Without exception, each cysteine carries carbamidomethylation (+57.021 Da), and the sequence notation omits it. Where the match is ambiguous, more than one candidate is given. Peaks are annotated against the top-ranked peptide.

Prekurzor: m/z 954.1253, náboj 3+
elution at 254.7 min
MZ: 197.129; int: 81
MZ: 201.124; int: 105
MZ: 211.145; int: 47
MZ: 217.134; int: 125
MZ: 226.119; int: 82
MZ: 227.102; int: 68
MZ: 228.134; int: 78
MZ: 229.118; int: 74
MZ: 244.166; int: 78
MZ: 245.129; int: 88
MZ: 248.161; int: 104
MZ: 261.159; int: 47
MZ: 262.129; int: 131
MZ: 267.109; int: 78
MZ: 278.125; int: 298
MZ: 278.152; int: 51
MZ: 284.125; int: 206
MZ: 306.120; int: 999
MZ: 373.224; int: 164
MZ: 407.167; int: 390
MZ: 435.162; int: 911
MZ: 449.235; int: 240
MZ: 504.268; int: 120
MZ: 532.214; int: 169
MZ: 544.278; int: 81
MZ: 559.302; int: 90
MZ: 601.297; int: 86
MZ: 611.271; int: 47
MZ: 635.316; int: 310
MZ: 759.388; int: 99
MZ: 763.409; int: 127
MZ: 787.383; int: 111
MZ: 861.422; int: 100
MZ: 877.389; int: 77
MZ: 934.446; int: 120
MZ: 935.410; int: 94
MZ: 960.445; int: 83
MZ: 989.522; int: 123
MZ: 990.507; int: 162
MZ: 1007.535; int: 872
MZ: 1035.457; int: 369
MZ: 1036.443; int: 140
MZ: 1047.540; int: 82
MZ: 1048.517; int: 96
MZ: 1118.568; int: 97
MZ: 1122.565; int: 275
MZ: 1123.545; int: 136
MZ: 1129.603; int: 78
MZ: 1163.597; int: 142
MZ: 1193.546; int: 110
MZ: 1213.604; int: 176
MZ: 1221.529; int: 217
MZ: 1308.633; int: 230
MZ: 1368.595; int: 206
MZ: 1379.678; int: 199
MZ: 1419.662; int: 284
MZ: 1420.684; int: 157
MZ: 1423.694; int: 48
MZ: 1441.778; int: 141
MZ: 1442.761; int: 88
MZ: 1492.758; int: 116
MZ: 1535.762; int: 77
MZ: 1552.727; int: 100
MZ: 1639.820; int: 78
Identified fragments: 248.16 (y2 +TK), 449.24 (y4 +SN), 635.32 (y5 +W), 763.41 (y6 +K), 1007.54 (y8 +PF), 504.27 (y8²⁺), 1122.57 (y9 +D), 1308.63 (y10 +W), 1379.68 (y11 +A), 1492.76 (y12 +L), 1639.82 (y13 +F), 1213.60 (y20²⁺), 306.12 (b3 +(-17.03)-QGH), 435.16 (b4 +E), 532.21 (b5 +P), 877.39 (b8 +PTF), 1035.46 (b10 +TG), 1221.53 (b11 +W), 611.27 (b11²⁺), 1368.60 (b12 +F), 1552.73 (b14 +LA), 989.52 (y8-H2O), 990.51 (y8-NH3), 278.13 (a3), 407.17 (a4), 1193.55 (a11), 217.13 (int(PF-CO)), 227.10 (int(EP)), 245.13 (int(PF)), 261.16 (int(FL)), 267.11 (int(HE)), 373.22 (int(PFK)), 544.28 (int(PPTFT)), 559.30 (int(PFKW)), 601.30 (int(PPTFTG))
Sequences that fit:
  (-17.03)-QGHEPPTFTGWFLAWDPFKWSNTK - secure, 99%
PTMs: cyclisation to pyroglutamate on the N-terminus; Calculated monoisotopic mass: 2859.3445 Da; Error: +3.3 ppm; Species: Homo sapiens; Measured neutral mass: 2859.354 Da

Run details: Species of origin: Homo sapiens. Sample conditions: material: colon mucosa biopsy (sigmoid); clinical group: ulcerative colitis (non-inflamed tissue); method: nanoLC C18, Q Exactive Plus, positive DDA, label-free. The peptides come from proteins digested with trypsin. Peptides were fragmented with HCD.